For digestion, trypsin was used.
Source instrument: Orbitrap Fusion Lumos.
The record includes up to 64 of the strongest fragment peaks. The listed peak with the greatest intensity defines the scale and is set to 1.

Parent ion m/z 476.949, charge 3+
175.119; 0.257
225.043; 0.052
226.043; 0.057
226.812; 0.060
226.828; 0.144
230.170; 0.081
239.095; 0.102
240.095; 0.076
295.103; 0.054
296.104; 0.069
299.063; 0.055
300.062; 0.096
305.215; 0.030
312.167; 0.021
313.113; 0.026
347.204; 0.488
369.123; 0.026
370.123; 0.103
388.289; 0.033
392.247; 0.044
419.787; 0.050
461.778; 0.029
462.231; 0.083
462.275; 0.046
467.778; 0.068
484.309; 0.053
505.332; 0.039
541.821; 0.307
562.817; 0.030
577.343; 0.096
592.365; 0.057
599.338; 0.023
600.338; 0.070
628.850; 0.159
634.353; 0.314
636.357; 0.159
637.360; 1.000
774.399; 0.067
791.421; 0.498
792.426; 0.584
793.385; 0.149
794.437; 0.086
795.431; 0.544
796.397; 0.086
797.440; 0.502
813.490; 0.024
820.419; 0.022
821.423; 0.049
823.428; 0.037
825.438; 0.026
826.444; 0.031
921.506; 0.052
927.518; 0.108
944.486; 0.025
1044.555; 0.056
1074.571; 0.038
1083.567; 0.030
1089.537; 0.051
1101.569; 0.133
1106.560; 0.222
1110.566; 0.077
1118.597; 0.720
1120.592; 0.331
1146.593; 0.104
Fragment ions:
- 175.119: y1
- 305.215: whole tag
- 347.204: y3
- 419.787: b2++
- 462.231: y4
- 484.309: b3++
- 541.821: b4++
- 577.343: b5++
Sequences that fit:
- (tmtpro)-TK(tmtpro)EDATR	high
PTMs: a TMTpro tag on the N-terminus and a TMTpro tag on K2 | Chemical formula: C48[13C]14H107N13[15N]4O20 | Theoretical neutral mass: 1427.8229 Da | Measured neutral mass: 1427.825 Da | Residues the ladder does not order: T1-K2